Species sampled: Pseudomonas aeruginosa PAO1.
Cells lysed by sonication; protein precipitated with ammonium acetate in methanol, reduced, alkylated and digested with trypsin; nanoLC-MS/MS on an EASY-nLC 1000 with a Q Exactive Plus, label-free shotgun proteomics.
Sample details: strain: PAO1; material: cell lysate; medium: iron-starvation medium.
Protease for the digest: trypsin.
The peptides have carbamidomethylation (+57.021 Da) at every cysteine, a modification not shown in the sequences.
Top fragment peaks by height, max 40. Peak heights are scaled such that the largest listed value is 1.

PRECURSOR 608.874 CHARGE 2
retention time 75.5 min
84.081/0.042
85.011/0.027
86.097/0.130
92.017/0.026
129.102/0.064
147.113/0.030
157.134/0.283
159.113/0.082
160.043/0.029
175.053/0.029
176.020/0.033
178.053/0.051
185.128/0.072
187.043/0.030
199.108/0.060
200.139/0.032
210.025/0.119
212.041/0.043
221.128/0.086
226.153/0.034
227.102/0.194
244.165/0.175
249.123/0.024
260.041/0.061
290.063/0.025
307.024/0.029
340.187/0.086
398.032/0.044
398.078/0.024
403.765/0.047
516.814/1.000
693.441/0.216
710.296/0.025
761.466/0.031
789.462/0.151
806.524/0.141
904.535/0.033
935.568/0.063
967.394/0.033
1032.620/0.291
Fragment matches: 147.113 is y1, 244.165 is y2, 693.441 is y6, 806.524 is y7, 403.765 is y7++, 935.568 is y8, 1032.620 is y9, 516.814 is y9++, 185.128 is b2, 129.102 is y1-H2O, 226.153 is y2-H2O, 157.134 is a2, 199.108 is internal PE-CO, 227.102 is internal PE, 340.187 is internal IPE, 84.081 is Imm-K-NH3, 86.097 is Imm-L/I
Candidate: AIPELPRPVPK
Conf.: 0.99
Not ruled out: -
Modifications: none
Calculated monoisotopic mass: 1215.7339 Da
Organism: Pseudomonas aeruginosa
Measured neutral mass: 1215.733 Da
Residues whose order the peaks leave open: A1-I2, P6-V9